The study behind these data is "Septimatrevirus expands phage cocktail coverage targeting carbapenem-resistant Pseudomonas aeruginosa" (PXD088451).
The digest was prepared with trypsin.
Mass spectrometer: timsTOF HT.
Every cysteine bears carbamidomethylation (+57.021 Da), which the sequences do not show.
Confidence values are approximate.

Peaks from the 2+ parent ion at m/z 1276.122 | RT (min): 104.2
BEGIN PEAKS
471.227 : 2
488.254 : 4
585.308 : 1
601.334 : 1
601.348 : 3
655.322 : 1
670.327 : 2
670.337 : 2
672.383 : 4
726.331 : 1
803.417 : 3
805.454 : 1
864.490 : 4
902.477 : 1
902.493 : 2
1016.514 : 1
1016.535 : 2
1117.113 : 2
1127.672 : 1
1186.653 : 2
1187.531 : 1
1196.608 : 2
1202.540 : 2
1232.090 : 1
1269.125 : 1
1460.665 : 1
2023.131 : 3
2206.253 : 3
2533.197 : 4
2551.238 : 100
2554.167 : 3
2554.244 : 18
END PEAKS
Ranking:
1. GLNAGAWTNWMYAVNVMALQQGR (confidence 90%)
Modified residues: none | Molecular formula: C113H171N33O31S2 | Intensity explained: 70% | Precursor neutral mass: 2550.229 Da
Ion assignments: 471.227 is y4-NH3, 488.254 is y4, 585.308 is y11-NH3^2+, 601.348 is y5, 670.327 is b7, 672.383 is y6, 803.417 is y7, 902.493 is y8, 1016.535 is y9, 1186.653 is y11, 1202.540 is b11, 2551.238 is parent